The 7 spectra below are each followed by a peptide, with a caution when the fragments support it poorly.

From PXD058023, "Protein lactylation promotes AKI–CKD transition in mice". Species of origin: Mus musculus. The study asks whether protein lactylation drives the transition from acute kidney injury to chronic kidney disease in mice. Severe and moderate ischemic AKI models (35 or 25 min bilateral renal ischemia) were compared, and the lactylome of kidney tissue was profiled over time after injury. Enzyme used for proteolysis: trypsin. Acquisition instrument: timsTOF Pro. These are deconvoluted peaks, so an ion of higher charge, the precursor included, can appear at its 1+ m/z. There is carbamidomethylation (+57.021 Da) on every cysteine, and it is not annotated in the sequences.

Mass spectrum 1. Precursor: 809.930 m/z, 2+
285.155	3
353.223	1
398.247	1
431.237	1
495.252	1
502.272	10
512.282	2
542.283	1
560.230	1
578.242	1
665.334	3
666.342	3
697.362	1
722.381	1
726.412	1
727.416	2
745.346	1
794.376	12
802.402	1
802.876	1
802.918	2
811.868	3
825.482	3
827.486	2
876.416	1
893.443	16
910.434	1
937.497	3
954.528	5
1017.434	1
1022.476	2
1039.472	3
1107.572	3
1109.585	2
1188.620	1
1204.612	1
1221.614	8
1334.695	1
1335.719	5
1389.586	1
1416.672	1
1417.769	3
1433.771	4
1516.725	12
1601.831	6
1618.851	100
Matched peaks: prec at 1618.851; y(7) at 893.443; y(6) at 794.376; y(4) at 502.272; y(9) at 1221.614; b(8) at 954.528; y(11) at 1433.771; y(8) at 1107.572; b(7) at 825.482; b(3) at 285.155; y(5) at 665.334; b(8)-17 at 937.497; b(5) at 512.282; b(5)-17 at 495.252; b(6) at 726.412; y(3) at 431.237; y(7)-17 at 876.416; b(10) at 1188.620; y(10) at 1334.695
Call: ANVLNK(hib)VEYAQQR
Confidence: 90%
Alternative assignments: none in contention
Theoretical neutral mass: 1617.8475 Da | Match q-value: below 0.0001

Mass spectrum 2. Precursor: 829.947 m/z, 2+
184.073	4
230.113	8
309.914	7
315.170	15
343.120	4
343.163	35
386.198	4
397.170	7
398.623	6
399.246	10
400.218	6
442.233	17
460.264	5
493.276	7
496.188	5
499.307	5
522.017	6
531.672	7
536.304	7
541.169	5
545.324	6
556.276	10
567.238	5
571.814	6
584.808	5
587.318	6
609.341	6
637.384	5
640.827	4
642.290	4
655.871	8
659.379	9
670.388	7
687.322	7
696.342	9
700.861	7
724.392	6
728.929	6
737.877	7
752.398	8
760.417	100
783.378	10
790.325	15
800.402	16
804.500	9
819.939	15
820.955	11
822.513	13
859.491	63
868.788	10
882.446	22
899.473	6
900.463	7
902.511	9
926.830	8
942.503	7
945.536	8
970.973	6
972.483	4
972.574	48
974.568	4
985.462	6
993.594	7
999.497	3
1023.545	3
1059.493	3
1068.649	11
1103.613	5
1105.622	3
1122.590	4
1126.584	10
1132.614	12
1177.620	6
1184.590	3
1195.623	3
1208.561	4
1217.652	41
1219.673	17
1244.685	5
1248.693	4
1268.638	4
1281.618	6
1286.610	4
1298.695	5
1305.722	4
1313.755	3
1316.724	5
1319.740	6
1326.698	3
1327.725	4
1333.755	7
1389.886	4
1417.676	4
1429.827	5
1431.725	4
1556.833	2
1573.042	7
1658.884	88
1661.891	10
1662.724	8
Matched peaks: y(6) at 760.417; prec at 1658.884; y(7) at 859.491; y(8) at 972.574; y(10) at 1217.652; b(3) at 343.163; b(8)-17 at 882.446; b(4) at 442.233; b(7) at 800.402; a(3) at 315.170; b(7)-17 at 783.378; b(5) at 556.276; b(6) at 687.322; b(8) at 899.473; y(10)^2 at 609.341; y(12) at 1429.827; y(9) at 1103.613; y(11) at 1316.724; y(11)-18 at 1298.695
Call: NDIVNMLVGNKIDK(hib)
Confidence: 55%
Alternative assignments: NDIVNMLVGNK(hib)IDK [35%]
The fragments leave the site open.

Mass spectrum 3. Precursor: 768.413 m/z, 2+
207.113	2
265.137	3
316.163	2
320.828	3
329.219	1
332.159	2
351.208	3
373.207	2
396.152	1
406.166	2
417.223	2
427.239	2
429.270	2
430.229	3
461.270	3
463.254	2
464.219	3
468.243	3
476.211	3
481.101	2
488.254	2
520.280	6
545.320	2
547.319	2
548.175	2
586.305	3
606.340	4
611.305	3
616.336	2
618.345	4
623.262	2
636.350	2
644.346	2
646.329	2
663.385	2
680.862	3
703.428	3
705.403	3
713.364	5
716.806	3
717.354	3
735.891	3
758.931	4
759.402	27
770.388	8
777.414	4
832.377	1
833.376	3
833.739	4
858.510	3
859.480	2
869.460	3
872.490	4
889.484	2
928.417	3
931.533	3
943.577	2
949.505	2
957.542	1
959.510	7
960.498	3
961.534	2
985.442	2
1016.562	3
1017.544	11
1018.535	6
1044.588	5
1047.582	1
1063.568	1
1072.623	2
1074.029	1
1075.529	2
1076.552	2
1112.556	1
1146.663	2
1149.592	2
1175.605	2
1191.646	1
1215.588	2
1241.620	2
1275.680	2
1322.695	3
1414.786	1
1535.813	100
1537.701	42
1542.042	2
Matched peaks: prec at 1535.813; y(6) at 759.402; y(8) at 959.510; b(4) at 520.280; y(7) at 872.490; b(7) at 777.414; y(11)^2 at 644.346; y(4) at 547.319; b(6)-18 at 646.329
Call: FTGK(hib)GSLPDLWTK
Confidence: 35%
Alternative assignments: FTGK(hib)GSIPDLWTK [5%]
I/L variants: identical fragment masses.

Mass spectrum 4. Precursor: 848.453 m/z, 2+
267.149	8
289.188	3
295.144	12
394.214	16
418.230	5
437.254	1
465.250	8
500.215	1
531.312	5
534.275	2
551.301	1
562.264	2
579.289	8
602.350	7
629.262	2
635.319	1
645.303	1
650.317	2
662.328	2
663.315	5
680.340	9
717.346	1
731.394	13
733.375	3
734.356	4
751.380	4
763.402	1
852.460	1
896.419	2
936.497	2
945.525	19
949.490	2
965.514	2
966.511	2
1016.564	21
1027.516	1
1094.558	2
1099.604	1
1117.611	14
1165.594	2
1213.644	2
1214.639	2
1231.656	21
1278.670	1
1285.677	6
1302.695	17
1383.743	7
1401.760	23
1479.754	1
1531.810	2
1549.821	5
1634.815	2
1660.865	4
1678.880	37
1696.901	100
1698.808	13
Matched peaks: y(13) at 1401.760; y(11) at 1231.656; y(9) at 1016.564; y(8) at 945.525; y(12) at 1302.695; b(3) at 394.214; y(10) at 1117.611; y(7) at 731.394; b(2) at 295.144; b(6) at 680.340; a(2) at 267.149; b(4) at 465.250; b(5) at 579.289; y(6) at 602.350; y(13)-18 at 1383.743; y(12)-17 at 1285.677; b(6)-17 at 663.315; y(4) at 418.230; y(5) at 531.312; b(7) at 751.380; b(7)-17 at 734.356; b(7)-18 at 733.375; y(3) at 289.188; y(11)-17 at 1214.639; b(9) at 1094.558; y(14)-17 at 1531.810; b(10) at 1165.594; y(11)-18 at 1213.644; b(5)-17 at 562.264; b(6)-18 at 662.328; b(8) at 965.514; a(4) at 437.254; b(11) at 1278.670; y(10)-18 at 1099.604; a(5) at 551.301
Call: FFVANTAK(hib)EALEAAK
Confidence: 90%
Alternative assignments: none in contention
Theoretical neutral mass: 1694.8879 Da | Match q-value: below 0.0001

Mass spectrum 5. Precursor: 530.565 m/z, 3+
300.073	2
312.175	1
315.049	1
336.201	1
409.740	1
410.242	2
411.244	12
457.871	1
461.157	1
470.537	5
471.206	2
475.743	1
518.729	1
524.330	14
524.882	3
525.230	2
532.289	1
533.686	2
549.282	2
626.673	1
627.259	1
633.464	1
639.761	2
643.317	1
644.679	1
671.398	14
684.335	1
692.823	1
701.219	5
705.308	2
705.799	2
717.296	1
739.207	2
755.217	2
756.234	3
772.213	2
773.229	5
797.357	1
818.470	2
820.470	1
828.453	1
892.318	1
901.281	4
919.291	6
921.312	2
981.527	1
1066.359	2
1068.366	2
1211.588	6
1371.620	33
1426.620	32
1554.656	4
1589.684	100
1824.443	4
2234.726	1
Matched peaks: prec at 1589.684; y(10) at 1371.620; y(4) at 524.330; y(5) at 671.398; y(3) at 411.244; b(6) at 919.291; y(9) at 1211.588; b(6)-18 at 901.281; prec-17^3 at 524.882; b(7) at 1066.359; y(6) at 818.470; b(5) at 772.213; y(5)^2 at 336.201; y(6)^2 at 409.740; y(2) at 312.175; y(7) at 981.527
Call: W(diox)CDDYFFIVHR
Confidence: 90%
Alternative assignments: none in contention
Theoretical neutral mass: 1588.6769 Da | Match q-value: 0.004

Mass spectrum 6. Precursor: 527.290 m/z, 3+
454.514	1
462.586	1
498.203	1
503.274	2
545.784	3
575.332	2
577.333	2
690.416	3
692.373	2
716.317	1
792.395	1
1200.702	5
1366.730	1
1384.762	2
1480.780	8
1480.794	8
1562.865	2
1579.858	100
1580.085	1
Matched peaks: prec at 1579.858; y(11) at 1480.794; b(9)^2 at 545.784; y(5) at 690.416; y(10)^2 at 692.373; y(7)^2 at 503.274; y(4) at 577.333; b(5) at 575.332
Call: VPQIHWELSTK(hib)R
Confidence: 85%
Alternative assignments: none in contention
Theoretical neutral mass: 1578.8518 Da | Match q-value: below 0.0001

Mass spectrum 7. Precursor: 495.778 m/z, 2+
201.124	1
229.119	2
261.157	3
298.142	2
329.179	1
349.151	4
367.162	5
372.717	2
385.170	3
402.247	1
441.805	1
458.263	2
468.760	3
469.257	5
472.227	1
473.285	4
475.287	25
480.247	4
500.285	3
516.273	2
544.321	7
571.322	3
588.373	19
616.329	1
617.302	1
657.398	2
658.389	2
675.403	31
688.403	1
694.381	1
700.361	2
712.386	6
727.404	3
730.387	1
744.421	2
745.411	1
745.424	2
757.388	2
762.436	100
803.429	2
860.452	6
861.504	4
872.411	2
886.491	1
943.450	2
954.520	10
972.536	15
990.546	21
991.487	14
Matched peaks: y(6) at 762.436; y(5) at 675.403; y(3) at 475.287; prec at 990.546; y(4) at 588.373; b(6)-18 at 712.386; y(7) at 861.504; b(4)-18 at 385.170; y(2) at 261.157; b(3)-18 at 298.142; y(3)-17 at 458.263; y(6)-18 at 744.421; y(5)-18 at 657.398; b(2) at 229.119; y(6)-18^2 at 372.717; a(2) at 201.124; int(K(hib)N) at 329.179; y(6)-17 at 745.411
Call: EVSSLK(hib)NK
Confidence: 90%
Alternative assignments: none in contention
Theoretical neutral mass: 989.5393 Da | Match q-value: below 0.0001